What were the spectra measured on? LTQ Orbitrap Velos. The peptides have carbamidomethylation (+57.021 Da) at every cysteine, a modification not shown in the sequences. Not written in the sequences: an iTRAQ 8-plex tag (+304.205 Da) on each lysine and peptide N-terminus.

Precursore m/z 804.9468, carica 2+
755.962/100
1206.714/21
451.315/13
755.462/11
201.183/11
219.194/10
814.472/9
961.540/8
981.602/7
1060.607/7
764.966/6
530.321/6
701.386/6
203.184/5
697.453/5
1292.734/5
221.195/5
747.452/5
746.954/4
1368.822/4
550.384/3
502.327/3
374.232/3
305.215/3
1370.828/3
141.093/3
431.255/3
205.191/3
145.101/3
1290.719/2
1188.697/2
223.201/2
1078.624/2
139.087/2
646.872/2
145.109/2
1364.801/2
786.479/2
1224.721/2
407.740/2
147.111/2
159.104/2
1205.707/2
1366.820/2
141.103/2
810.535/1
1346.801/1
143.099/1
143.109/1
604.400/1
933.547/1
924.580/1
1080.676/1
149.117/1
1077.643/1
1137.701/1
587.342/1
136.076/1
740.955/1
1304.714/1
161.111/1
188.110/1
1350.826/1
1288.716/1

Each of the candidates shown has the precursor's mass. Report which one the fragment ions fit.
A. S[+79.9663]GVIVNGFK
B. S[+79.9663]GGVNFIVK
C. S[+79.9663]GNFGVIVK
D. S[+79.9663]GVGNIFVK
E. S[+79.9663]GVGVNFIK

(D)

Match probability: 99%
What each peak is: intact tag (305.215), b_2-H3PO4 (431.255), y_1 (451.315), b_3-H3PO4 (530.321), y_2 (550.384), b_4-H3PO4 (587.342), y_3 (697.453), b_5-H3PO4 (701.386), precursor-H3PO4++ (755.962), y_4 (810.535), b_6-H3PO4 (814.472), y_5 (924.580), b_7-H3PO4 (961.540), y_6 (981.602), b_8-H3PO4 (1060.607), y_7 (1080.676), y_8 (1137.701)